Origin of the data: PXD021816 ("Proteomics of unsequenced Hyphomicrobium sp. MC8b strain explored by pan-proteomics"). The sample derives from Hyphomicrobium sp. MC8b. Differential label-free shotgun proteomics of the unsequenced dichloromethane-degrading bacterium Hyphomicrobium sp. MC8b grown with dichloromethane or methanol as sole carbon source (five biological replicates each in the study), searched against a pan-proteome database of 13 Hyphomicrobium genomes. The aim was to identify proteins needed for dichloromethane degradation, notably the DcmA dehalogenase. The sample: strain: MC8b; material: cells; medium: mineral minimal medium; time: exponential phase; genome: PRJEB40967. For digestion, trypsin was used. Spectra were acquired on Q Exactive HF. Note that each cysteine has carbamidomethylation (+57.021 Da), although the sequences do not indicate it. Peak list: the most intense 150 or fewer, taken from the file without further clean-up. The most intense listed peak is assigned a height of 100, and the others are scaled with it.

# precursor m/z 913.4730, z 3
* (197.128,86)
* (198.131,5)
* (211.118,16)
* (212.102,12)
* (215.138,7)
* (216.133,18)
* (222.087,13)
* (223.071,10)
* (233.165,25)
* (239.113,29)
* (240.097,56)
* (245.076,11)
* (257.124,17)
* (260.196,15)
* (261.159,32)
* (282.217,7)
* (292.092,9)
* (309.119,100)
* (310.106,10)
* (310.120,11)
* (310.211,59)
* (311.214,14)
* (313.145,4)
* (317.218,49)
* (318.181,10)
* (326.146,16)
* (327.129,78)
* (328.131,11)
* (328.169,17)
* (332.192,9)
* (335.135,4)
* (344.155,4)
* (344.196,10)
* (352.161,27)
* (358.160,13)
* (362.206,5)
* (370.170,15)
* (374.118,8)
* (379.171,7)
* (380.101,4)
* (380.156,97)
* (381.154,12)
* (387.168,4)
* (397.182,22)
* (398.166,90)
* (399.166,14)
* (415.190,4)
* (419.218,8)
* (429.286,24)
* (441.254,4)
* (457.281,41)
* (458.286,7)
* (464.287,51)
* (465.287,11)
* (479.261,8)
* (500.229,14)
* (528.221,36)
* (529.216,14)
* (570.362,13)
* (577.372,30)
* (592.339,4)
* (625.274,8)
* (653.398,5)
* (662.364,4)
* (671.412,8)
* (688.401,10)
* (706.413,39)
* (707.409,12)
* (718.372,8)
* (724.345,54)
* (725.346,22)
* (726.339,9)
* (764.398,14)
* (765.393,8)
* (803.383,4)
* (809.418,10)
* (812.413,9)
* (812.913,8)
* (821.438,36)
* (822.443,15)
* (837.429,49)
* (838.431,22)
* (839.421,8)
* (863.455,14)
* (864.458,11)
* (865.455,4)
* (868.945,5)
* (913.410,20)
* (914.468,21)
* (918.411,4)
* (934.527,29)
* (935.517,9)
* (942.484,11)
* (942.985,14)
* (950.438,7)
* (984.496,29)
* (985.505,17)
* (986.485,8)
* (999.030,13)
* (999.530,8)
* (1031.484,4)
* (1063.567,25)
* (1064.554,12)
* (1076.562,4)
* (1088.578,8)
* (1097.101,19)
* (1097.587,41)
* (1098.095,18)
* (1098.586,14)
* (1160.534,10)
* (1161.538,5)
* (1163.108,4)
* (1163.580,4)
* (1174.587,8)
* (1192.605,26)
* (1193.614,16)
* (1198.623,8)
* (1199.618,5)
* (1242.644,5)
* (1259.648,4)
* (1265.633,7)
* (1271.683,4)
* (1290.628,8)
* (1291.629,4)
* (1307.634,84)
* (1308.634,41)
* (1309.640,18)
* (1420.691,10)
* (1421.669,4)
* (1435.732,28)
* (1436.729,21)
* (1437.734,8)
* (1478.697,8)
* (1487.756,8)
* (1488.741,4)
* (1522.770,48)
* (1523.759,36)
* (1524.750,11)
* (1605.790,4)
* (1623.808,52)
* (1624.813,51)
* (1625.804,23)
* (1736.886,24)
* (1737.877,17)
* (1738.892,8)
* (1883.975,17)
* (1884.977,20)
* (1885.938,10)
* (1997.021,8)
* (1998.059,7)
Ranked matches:
- QQSAMPVIFLTSKDEEIDELFGLK: very strong, 99%
Backbone bonds with an ion: 20 of 23
Observed mass: 2737.397 Da
Annotated peaks: 197.128 -> int. PV, 198.131 -> int. PV M+1, 215.138 -> int. LT, 216.133 -> int. SK, 233.165 -> int. IF-CO, 239.113 -> b2-H2O, 240.097 -> b2-NH3, 245.076 -> int. DE, 257.124 -> b2, 260.196 -> y2, 261.159 -> int. IF, 310.211 -> int. PVI, 311.214 -> int. PVI M+1, 317.218 -> y3, 318.181 -> int. LFG, 326.146 -> b3-H2O, 327.129 -> b3-NH3, 328.131 -> b3-NH3 M+1, 328.169 -> int. MPV, 344.155 -> b3, 344.196 -> int. FLT-H2O, 358.160 -> int. EID, 362.206 -> int. FLT, 374.118 -> int. DEE, 387.168 -> int. SAMP, 397.182 -> b4-H2O, 398.166 -> b4-NH3, 399.166 -> b4-NH3 M+1, 415.190 -> b4, 441.254 -> int. MPVI, 457.281 -> int. PVIF, 458.286 -> int. PVIF M+1, 464.287 -> y4, 465.287 -> y4 M+1, 528.221 -> b5-H2O, 529.216 -> b5-NH3, 570.362 -> int. PVIFL, 577.372 -> y5, 625.274 -> b6-H2O, 671.412 -> int. PVIFLT, 688.401 -> y6-H2O, 706.413 -> y6, 718.372 -> y12++, 724.345 -> b7-H2O, 725.346 -> b7-H2O M+1, 812.413 -> y14++, 812.913 -> y14++ M+1, 821.438 -> y7, 822.443 -> y7 M+1, 837.429 -> b8-H2O, 838.431 -> b8-H2O M+1, 868.945 -> y15++, 934.527 -> y8, 942.484 -> y16++, 942.985 -> y16++ M+1, 984.496 -> b9-H2O, 985.505 -> b9-H2O M+1, 999.030 -> y17++, 999.530 -> y17++ M+1, 1063.567 -> y9, 1088.578 -> y19-NH3++, 1097.101 -> y19++, 1097.587 -> b10-H2O, 1098.586 -> b10-H2O M+1, 1174.587 -> y10-H2O, 1192.605 -> y10, 1193.614 -> y10 M+1, 1198.623 -> b11-H2O, 1199.618 -> b11-H2O M+1, 1290.628 -> y11-NH3, 1291.629 -> y11-NH3 M+1, 1307.634 -> y11, 1308.634 -> y11 M+1, 1309.640 -> y11 M+2, 1435.732 -> y12, 1436.729 -> y12 M+1, 1437.734 -> y12 M+2, 1522.770 -> y13, 1605.790 -> y14-H2O, 1623.808 -> y14, 1624.813 -> y14 M+1, 1625.804 -> y14 M+2, 1736.886 -> y15, 1737.877 -> y15 M+1, 1738.892 -> y15 M+2, 1883.975 -> y16, 1884.977 -> y16 M+1, 1997.021 -> y17